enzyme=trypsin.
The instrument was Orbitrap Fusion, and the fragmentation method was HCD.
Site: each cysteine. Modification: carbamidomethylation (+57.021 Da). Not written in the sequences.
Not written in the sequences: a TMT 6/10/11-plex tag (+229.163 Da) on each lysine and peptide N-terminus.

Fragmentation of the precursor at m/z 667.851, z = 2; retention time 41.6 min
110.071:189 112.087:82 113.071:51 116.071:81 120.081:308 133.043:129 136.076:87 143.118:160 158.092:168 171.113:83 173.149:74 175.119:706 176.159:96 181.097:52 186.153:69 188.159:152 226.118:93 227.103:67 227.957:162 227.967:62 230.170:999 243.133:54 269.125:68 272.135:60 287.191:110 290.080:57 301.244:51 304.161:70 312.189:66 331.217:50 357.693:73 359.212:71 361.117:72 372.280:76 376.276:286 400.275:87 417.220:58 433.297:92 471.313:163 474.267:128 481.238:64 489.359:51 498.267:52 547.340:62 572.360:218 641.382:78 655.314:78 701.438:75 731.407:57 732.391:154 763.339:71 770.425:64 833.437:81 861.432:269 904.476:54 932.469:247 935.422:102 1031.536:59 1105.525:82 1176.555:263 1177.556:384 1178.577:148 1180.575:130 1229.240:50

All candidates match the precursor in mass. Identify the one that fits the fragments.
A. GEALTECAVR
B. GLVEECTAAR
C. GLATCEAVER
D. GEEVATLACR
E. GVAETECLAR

GLATCEAVER, labeled C.

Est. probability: 0.99
Assignments:
112.087 R-17 immonium
133.043 C(cam) immonium
158.092 y1-17
175.119 y1
230.170 tag ion
287.191 b1
304.161 y2
361.117 int(CEA)
372.280 a2
400.275 b2
471.313 b3
474.267 y4
572.360 b4
732.391 b5
763.339 y6
833.437 a6
861.432 b6
904.476 a7
932.469 b7
935.422 y8
1031.536 b8